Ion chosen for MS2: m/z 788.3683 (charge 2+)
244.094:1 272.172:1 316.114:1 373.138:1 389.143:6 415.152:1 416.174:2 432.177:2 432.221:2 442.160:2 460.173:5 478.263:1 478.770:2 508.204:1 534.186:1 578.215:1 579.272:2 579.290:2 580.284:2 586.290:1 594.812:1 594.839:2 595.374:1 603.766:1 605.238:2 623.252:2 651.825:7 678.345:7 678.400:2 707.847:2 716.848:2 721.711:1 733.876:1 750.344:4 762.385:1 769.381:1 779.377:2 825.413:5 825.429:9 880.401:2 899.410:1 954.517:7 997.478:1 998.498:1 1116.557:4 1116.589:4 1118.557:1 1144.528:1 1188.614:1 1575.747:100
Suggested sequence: SGEDAYKFVFC(+57.02)PR
Probability: 99%
Modified residues: carbamidomethylation on C11; Chemical formula: C71H102N18O21S; Monoisotopic mass: 1574.7188 Da; Precursor mass error: +2.1 ppm; Cleavages seen: 7 of 12; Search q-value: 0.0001; Observed mass: 1574.722 Da; Residues the ladder does not order: S1-E3, D4-A5, Y6-K7, P12-R13
Peak annotations:
mz,ion
272.17,y2
432.18,a5
442.16,b5-H2O
460.17,b5
579.27,y4
651.83,y10++
678.35,y5
779.38,p-H2O++
825.41,y6
880.40,b8-H2O
997.48,b9
1116.56,y8
1144.53,b10

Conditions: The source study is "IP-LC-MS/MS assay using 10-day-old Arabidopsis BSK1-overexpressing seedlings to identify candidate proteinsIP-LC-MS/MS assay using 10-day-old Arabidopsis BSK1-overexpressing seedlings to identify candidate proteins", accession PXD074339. Taxon: Arabidopsis thaliana. The sample: material: seedlings; time: 10 days; extract: anti-GFP immunoprecipitation. The proteins underwent trypsin digestion. For these measurements the instrument was timsTOF Pro and fragmentation was done by CID.